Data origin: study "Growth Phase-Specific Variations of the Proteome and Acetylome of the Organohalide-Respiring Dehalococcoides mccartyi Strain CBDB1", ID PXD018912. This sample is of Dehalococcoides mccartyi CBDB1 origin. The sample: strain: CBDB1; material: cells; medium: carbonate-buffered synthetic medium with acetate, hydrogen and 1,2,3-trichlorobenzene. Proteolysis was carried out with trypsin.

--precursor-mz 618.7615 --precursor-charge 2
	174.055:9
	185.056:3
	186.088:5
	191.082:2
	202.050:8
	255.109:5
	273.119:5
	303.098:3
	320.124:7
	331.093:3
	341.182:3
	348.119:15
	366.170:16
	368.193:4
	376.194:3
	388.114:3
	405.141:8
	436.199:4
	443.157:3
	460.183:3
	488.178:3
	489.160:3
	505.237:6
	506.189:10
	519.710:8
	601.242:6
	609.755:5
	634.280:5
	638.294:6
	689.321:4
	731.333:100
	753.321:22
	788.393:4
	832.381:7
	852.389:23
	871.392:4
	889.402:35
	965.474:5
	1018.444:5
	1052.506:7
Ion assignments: 191.08 is a1+ | 320.12 is a2+ | 348.12 is b2+ | 366.17 is y6++ | 376.19 is y3+ | 405.14 is b3+ | 436.20 is y8-H2O++ | 488.18 is b4-H2O+ | 505.24 is y4+ | 506.19 is b4+ | 609.76 is p-H2O++ | 634.28 is y5+ | 731.33 is y6+ | 832.38 is y7+ | 871.39 is y8-H2O+ | 889.40 is y8+ | 1018.44 is y9+
Sequence: W(diox)EGTPEENSR - 0.90
Chemical formula: C50H73N15O22
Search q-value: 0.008